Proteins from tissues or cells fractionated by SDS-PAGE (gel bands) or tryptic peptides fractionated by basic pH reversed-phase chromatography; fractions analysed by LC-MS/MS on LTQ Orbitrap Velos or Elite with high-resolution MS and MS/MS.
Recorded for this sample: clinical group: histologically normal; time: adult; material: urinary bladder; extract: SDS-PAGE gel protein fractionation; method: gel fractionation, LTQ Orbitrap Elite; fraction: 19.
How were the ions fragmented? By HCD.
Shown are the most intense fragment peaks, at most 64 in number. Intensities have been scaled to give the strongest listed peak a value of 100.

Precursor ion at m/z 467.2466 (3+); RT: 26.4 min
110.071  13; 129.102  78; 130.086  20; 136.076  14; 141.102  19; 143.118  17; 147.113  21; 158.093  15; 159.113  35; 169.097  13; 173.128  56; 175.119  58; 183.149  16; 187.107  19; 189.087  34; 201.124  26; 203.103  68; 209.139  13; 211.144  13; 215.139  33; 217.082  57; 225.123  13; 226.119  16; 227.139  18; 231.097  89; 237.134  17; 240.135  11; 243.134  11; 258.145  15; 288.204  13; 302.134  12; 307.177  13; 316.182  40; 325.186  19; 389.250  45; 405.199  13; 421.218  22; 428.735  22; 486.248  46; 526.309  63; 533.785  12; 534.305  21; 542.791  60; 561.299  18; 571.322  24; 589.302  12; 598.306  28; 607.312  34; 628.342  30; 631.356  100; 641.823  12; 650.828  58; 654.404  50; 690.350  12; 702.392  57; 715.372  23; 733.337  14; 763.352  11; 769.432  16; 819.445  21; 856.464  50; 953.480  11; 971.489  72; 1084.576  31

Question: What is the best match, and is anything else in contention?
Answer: VSELDSDKHTIR - confident, 99%

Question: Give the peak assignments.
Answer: Imm-H at 110.071, y1-NH3 at 158.093, a2 at 159.113, b2-H2O at 169.097, y1 at 175.119, b2 at 187.107, internal-SE-CO at 189.087, internal-TI at 215.139, internal-SE at 217.082, internal-EL-H2O at 225.123, internal-EL at 243.134, y2 at 288.204, y3 at 389.250, y7++ at 428.735, y8++ at 486.248, y4 at 526.309, y9-H2O++ at 533.785, y9++ at 542.791, y10-H2O++ at 598.306, y10++ at 607.312, y11-H2O++ at 641.823, y11++ at 650.828, y5 at 654.404, y6 at 769.432, y7 at 856.464, y8-H2O at 953.480, y8 at 971.489, y9 at 1084.576

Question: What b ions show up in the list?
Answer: b2.

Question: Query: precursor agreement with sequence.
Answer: Calculated m/z 467.2440 implies an error of +5.5 ppm.